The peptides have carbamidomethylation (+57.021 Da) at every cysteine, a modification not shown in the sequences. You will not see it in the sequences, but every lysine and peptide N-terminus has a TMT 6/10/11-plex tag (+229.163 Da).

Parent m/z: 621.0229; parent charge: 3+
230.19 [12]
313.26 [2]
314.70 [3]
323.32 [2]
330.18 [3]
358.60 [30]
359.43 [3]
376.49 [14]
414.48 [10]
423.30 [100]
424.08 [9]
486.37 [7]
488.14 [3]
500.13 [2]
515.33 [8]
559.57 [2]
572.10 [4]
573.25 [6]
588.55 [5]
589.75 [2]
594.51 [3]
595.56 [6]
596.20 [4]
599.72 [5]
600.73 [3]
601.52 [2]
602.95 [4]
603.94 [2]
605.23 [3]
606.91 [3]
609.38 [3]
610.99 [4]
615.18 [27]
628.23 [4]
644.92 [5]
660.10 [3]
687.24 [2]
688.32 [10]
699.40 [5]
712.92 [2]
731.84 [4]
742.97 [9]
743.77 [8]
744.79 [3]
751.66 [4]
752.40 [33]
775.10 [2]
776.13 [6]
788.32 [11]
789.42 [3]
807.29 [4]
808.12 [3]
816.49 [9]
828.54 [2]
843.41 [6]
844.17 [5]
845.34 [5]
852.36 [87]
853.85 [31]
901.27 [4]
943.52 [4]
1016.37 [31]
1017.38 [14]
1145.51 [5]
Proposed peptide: QQSSQIDEALRK [very high]
Modified residues: only the fixed ones; Monoisotopic mass: 1860.0471 Da; Explained intensity: 50%; Bond coverage: 7 of 11; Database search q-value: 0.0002; Species: Paratrimastix pyriformis; Precursor neutral mass: 1860.047 Da
Interpreted peaks: a1 (330.18), y7(3+) or y4(2+) (358.60), y1 (376.49), y5(2+) (423.30), b2 (486.37), y2-NH3 (515.33), precursor-H2O(3+) (615.18), y9(2+) (644.92), y10(2+) (688.32), y4-NH3 (699.40), y11(2+) (752.40), b5 (788.32), b5 iso1 (789.42), y5 (845.34), b7 (1016.37), b7 iso1 (1017.38), b8 (1145.51)

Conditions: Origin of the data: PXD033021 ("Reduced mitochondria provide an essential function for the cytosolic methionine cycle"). The sample originates from Paratrimastix pyriformis. Sample details: material: cells; tmt channels: differential centrifugation subcellular fractions (LOPIT). Protease used: trypsin. These are CID spectra acquired on Orbitrap Fusion. Low-resolution MS/MS; allow 0.5 m/z on fragment masses.